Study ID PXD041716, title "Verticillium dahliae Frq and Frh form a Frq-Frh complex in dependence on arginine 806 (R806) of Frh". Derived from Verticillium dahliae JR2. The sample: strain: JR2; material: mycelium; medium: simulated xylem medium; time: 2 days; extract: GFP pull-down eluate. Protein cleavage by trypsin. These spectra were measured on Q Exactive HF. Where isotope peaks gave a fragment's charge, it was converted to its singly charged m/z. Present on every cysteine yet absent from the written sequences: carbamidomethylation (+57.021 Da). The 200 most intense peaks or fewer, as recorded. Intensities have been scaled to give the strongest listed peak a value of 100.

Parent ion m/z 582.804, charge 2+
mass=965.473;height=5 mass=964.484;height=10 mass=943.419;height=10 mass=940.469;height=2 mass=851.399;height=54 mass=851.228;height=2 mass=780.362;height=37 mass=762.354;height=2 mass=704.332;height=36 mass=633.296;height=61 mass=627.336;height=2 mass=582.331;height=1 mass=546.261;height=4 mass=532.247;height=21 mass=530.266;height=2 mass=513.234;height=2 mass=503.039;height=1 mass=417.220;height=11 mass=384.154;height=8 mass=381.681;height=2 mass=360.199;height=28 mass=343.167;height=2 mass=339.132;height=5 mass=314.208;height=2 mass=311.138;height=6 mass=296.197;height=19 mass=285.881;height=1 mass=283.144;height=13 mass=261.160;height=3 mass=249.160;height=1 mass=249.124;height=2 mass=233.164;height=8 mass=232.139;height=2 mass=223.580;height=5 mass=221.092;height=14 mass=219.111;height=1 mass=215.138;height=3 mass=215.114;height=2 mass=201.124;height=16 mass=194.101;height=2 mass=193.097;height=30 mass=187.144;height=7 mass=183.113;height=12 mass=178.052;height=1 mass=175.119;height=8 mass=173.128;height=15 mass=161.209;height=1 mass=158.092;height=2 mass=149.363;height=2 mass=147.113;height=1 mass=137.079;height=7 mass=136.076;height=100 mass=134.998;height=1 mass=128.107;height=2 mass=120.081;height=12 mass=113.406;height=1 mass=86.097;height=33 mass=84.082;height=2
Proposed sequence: VTIFASEGNAR
Assignment confidence: near certain
Next best: -
Modifications: none | Explained intensity: 53% | Cleavages seen: 8 of 10 | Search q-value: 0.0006 | Taxon: Verticillium dahliae
What each peak is:
- y1, 175.119
- y3, 360.199
- y4, 417.220
- y5, 546.261
- y6, 633.296
- y7, 704.332
- y8, 851.399
- y9, 964.484
- b2, 201.124
- b3, 314.208
- y1-NH3, 158.092
- b2-H2O, 183.113
- b3-H2O, 296.197
- a2, 173.128
- int TI-CO, 187.144
- int TI, 215.138
- int FA, 219.111
- int IF-CO, 233.164
- int IF, 261.160
- imm L/I, 86.097
- imm F, 120.081